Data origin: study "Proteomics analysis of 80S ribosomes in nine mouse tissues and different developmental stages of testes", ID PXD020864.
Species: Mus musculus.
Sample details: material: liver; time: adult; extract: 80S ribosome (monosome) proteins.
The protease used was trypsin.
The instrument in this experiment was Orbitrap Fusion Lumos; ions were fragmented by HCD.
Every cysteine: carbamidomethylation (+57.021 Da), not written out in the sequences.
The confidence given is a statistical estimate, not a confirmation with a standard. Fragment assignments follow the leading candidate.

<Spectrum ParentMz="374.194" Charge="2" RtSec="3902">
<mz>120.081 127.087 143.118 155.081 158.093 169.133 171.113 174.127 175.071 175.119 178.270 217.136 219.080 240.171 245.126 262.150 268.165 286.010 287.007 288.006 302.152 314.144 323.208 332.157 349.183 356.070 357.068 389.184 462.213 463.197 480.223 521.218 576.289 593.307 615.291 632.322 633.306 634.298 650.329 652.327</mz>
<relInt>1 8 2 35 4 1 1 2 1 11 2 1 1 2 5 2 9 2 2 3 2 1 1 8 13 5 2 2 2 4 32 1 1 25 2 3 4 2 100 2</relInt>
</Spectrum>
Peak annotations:
  650.33 y6
  155.08 b2
  480.22 y4
  593.31 y5
  349.18 y3
  175.12 y1
  268.17 b3
  332.16 y3-NH3
  127.09 a2
  245.13 y2-NH3
  633.31 y6-NH3
  158.09 y1-NH3
  463.20 y4-NH3
  632.32 y6-H2O
  240.17 a3
  262.15 y2
  143.12 int GL-CO
  462.21 y4-H2O
  302.15 int GLM
  389.18 int GLMS
  175.07 int SS
  171.11 int GL
  219.08 int MS
ID: PGLMSSR, probability 0.99
Modifications: none | Theoretical neutral mass: 746.3745 Da | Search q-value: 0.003 | Protein match: Methanethiol oxidase (Selenbp2, A0A0R4J135) | Residues: 97-103 | Neutral mass: 746.373 Da